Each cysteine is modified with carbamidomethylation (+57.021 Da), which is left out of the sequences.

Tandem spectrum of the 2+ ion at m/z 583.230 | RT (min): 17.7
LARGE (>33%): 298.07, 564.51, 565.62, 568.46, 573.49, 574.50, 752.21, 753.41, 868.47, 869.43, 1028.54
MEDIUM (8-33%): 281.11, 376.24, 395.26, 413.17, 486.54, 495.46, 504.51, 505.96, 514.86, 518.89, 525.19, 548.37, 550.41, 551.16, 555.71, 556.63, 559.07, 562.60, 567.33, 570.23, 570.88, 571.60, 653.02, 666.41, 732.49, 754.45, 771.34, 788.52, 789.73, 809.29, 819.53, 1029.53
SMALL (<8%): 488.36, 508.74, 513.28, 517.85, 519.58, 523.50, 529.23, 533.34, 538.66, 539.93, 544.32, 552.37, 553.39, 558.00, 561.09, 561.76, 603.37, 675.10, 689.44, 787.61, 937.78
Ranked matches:
1) HCDSSPCFR, probability 98%
PTMs: only the fixed ones
Chemical formula: C46H68N16O16S2
Monoisotopic mass: 1164.4441 Da
Share of listed intensity explained: 40%
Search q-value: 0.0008
Species: Mus musculus
Residues whose order the peaks leave open: S5-R9
Explained peaks: b2 = 298.07 | b3-H2O = 395.26 | b3 = 413.17 | y8++ = 514.86 | precursor-H2O++ = 574.50 | y5 = 666.41 | y6 = 753.41 | y6 isotope = 754.45 | y7 = 868.47 | y7 isotope = 869.43 | y8 = 1028.54 | y8 isotope = 1029.53

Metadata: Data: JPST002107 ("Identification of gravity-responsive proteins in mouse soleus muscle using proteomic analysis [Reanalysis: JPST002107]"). Sample: Mus musculus. Enzymatic digestion was performed using trypsin. For these measurements the instrument was LTQ Orbitrap Elite. Low-resolution MS/MS; allow 0.5 m/z on fragment masses.